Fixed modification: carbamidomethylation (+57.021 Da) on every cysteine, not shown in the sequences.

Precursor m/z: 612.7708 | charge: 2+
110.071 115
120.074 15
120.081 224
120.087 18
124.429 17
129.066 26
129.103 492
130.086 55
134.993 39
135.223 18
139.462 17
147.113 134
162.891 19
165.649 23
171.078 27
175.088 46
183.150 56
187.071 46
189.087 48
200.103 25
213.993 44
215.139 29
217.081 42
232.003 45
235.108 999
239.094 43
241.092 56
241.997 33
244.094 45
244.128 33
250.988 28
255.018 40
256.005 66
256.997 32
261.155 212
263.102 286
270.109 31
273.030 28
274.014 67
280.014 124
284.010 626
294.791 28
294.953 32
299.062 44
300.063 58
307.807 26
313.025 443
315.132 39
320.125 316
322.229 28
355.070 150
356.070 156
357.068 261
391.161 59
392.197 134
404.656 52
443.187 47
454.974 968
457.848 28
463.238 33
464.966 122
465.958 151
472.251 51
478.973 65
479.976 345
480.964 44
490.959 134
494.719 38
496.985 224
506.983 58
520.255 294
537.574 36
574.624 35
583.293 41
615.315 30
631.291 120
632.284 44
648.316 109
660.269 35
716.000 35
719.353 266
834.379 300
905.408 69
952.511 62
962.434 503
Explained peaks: 120.081 [F immonium] | 129.103 [y1-18] | 130.086 [y1-17] | 147.113 [y1] | 235.108 [a2] | 244.094 [internal GAD] | 244.128 [y2-17] | 261.155 [y2] | 263.102 [b2] | 315.132 [internal DAQ] | 320.125 [b3] | 391.161 [b4] | 392.197 [y3] | 463.238 [y4] | 520.255 [y5] | 631.291 [y6-17] | 648.316 [y6] | 719.353 [y7] | 834.379 [y8] | 905.408 [y9] | 962.434 [y10]
Assignment: DFGADAQGAMNK [almost certain]
Elemental formula: C50H77N15O19S; Monoisotopic mass: 1223.5241 Da; Precursor error: +2.4 ppm; Bond coverage: 10 of 11; Organism: Homo sapiens; Precursor neutral mass: 1223.527 Da; Order not shown by the fragments: D1-F2

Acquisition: Source species: Homo sapiens. Peptide fragmentation: HCD.